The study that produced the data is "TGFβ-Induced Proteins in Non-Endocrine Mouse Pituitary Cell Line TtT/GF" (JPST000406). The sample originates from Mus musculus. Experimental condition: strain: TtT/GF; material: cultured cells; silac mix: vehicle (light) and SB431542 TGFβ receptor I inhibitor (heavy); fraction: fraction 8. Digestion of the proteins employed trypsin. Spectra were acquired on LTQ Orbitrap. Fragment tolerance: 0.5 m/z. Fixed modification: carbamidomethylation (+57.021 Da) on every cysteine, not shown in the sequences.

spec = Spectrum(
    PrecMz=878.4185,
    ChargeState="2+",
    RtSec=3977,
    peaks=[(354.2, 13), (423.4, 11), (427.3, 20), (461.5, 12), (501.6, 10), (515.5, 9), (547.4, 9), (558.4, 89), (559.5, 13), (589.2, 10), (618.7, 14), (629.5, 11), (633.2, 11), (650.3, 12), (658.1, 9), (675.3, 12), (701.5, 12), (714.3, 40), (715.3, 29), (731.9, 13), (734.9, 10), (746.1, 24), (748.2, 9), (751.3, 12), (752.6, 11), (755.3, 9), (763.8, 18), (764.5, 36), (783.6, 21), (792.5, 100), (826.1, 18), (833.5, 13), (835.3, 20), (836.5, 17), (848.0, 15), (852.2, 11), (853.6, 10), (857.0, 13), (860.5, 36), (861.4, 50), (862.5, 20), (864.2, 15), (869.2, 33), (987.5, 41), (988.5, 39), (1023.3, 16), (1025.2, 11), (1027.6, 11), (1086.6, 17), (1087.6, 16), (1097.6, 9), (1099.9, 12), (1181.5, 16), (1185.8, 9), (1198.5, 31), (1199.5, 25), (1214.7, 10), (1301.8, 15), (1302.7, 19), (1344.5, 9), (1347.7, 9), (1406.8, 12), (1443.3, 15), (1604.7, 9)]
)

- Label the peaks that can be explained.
  427.3: y3 +MDR[Label:13C(6)]
558.4: y4 +M
714.3: y6 +GV
987.5: y8 +LC
1086.6: y9 +V
1214.7: y10 +Q
1301.8: y11 +S
792.5: y14²⁺ +GPQ
1198.5: b12
869.2: precursor-H2O²⁺
559.5: y4 13C
1199.5: b12 13C

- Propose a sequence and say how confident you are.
  TAGPQSQVLCGVMMDR[Label:13C(6)]
Probability correct: 0.99